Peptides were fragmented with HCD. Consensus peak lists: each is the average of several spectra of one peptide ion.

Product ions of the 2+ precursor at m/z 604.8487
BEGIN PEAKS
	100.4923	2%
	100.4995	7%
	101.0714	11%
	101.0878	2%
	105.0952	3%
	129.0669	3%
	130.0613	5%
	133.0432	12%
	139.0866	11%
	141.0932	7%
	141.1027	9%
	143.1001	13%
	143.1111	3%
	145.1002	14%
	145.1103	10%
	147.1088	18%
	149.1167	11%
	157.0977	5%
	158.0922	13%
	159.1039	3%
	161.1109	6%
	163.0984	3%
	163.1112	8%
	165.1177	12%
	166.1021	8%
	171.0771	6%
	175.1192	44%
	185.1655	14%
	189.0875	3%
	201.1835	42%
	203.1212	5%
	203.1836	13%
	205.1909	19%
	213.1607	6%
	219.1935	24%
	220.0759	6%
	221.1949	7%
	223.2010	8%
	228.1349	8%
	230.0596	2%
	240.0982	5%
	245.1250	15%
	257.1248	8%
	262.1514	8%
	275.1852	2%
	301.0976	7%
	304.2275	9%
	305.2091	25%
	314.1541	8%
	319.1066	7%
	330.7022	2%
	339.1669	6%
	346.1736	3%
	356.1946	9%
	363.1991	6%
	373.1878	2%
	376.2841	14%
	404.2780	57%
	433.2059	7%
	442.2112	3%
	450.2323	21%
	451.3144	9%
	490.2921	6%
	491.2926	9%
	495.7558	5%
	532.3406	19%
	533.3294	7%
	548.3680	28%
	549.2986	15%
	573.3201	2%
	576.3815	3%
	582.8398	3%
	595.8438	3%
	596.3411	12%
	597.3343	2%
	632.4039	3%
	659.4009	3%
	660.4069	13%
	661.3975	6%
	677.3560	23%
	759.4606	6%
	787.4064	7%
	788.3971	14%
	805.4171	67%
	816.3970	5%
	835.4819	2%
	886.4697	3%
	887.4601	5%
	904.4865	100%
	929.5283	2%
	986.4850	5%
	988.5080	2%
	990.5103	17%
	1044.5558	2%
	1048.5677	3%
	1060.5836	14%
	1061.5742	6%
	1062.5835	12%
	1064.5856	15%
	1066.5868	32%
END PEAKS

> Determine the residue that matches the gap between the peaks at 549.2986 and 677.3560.
The step is 128.0574; glutamine (Q) has residue mass 128.0586 and matches it.

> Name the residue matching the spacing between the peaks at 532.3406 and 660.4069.
Between the peaks lies a gap of 128.0663, matching glutamine (Q), for which the residue mass is 128.0586.

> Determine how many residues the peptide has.
Its length is 8 residues.

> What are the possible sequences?
#1 (+304.21)-VQQVSTSR (confident, 99%)

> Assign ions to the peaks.
101.0714 imm. Q; 158.0922 y1-NH3; 175.1192 y1; 245.1250 y2-NH3; 262.1514 y2; 305.2091 whole tag; 346.1736 y3-NH3; 356.1946 internal QQV; 363.1991 y3; 376.2841 a1; 404.2780 b1; 433.2059 y4-NH3; 450.2323 y4; 532.3406 b2; 549.2986 y5; 595.8438 prec-H2O++; 596.3411 prec-NH3++; 632.4039 a3; 660.4069 b3; 677.3560 y6; 759.4606 b4; 787.4064 y7-H2O; 788.3971 y7-NH3; 805.4171 y7; 929.5283 b6-H2O

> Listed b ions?
b1, b2, b3 and b4.